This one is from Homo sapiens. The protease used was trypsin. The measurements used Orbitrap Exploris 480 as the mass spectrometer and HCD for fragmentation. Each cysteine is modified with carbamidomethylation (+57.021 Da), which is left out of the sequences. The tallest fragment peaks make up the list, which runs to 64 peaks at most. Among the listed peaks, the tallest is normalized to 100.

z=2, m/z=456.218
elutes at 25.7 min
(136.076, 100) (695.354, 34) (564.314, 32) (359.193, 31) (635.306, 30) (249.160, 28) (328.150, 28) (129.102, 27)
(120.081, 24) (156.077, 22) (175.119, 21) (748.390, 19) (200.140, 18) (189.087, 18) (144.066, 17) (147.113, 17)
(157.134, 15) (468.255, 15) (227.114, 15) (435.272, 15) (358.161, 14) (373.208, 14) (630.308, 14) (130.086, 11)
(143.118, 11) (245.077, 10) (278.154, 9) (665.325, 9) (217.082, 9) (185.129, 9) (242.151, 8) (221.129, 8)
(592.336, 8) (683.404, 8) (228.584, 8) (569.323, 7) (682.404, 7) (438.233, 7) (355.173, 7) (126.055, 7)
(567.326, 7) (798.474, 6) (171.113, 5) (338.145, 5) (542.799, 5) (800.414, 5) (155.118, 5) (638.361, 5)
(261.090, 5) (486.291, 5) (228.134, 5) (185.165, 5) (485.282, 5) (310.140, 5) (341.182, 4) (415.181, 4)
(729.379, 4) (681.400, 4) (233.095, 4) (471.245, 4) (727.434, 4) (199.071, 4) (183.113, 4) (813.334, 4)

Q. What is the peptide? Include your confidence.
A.
  DTMEFIR: probable

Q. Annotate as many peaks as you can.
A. imm. F 120.081 | y1 175.119 | a2 189.087 | b2-H2O 199.071 | b2 217.082 | y3 435.272 | y4 564.314 | y5 695.354

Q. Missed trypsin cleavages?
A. The peptide contains none.

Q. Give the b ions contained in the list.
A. b2.

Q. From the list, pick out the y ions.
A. y1, y3, y4 and y5.